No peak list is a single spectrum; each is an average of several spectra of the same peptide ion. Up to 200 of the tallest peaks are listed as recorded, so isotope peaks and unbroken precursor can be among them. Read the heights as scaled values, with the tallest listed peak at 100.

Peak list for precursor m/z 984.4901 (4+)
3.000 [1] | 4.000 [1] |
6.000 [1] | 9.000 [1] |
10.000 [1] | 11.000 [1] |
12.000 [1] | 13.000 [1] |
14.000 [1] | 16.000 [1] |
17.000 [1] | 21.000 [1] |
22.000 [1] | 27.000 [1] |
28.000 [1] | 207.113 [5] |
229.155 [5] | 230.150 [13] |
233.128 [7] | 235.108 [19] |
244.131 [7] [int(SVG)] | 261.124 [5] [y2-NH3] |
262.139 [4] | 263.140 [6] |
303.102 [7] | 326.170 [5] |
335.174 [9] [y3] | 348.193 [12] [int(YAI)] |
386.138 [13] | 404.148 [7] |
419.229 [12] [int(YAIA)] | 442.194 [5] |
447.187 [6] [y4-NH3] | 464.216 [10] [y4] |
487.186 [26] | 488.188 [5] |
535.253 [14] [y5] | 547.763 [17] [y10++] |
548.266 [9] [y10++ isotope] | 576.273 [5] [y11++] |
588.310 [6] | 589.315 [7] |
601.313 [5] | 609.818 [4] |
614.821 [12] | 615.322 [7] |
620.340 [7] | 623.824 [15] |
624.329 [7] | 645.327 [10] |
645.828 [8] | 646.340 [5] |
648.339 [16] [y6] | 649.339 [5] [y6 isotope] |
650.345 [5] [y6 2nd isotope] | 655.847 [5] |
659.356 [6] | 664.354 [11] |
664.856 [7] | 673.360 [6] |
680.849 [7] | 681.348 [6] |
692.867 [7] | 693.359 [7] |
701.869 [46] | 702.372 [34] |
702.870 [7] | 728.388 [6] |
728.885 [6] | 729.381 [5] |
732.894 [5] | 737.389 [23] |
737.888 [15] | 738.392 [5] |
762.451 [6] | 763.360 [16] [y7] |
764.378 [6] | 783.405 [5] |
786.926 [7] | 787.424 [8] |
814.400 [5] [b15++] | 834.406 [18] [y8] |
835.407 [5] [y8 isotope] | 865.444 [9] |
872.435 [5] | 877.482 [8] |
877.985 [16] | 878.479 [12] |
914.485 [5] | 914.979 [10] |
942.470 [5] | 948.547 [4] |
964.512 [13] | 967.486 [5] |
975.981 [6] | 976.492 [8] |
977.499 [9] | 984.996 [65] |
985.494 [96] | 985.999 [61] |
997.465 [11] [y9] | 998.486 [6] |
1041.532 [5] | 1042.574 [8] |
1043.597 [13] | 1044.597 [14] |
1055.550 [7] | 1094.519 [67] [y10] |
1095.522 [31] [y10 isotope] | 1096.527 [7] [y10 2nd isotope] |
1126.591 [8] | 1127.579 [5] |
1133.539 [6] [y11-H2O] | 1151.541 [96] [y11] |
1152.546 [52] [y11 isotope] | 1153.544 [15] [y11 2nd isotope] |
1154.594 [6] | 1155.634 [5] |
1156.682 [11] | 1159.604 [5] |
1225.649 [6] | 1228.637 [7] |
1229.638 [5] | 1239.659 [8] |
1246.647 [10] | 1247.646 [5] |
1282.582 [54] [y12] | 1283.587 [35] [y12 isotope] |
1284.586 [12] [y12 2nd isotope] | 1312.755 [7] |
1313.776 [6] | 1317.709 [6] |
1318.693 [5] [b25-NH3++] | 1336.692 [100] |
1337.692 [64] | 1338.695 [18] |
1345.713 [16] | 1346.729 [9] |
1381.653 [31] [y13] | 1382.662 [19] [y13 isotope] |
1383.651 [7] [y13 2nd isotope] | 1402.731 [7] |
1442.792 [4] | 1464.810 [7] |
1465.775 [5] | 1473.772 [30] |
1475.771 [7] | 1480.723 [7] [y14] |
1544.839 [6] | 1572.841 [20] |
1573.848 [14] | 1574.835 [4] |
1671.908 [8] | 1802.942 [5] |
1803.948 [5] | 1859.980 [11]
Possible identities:
- E(pyro)MISLPGN(deam)RYAIALN(deam)LERDSVGAVVMGPYADLAEGMK (probable, 85%)
Modifications: cyclisation to pyroglutamate on E1, deamidation on N8 and deamidation on N15
Elemental formula: C172H276N44O55S3
Source protein: ATP synthase subunit alpha (atpA, P0ABB0)

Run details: The sample under study is from Escherichia coli. How were the ions fragmented? By HCD.